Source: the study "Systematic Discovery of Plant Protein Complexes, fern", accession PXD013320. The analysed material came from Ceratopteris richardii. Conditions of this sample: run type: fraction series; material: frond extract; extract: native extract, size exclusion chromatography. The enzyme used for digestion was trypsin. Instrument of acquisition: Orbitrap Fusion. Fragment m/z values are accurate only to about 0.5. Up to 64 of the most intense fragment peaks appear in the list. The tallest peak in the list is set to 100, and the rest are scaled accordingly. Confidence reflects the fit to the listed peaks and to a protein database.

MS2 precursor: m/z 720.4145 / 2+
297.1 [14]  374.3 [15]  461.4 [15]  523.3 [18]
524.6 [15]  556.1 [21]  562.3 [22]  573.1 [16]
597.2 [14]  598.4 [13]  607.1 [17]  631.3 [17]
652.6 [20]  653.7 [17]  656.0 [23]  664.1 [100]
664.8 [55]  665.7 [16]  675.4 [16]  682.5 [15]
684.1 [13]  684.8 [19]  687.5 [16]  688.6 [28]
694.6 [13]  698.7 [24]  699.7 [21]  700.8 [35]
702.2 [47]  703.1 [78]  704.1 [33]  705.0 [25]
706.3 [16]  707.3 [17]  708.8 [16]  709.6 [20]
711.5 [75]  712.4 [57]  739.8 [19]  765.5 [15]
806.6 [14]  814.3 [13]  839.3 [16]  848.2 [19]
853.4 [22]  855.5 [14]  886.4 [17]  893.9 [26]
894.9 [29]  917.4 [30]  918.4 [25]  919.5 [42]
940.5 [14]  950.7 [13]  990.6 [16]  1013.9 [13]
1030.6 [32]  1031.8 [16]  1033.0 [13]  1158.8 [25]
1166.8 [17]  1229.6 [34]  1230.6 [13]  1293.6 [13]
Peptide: LPAGALNQLTSVQK (very strong)
Elemental formula: C63H110N18O20
Precursor mass error: +0.0 ppm
Explained intensity: 28%
Bond coverage: 10 of 13
Organism: Ceratopteris richardii
Observed mass: 1438.814 Da
Order not shown by the fragments: G4-A5, N7-Q8, V12-Q13
Marked peaks:
- 374.3: y3
- 461.4: y4
- 523.3: b6
- 562.3: y5
- 664.1: y13++
- 675.4: y6
- 711.5: parent-H2O++
- 765.5: b8
- 917.4: y8
- 1030.6: y9
- 1158.8: y11
- 1229.6: y12
- 1230.6: y12 iso1
- 1293.6: b13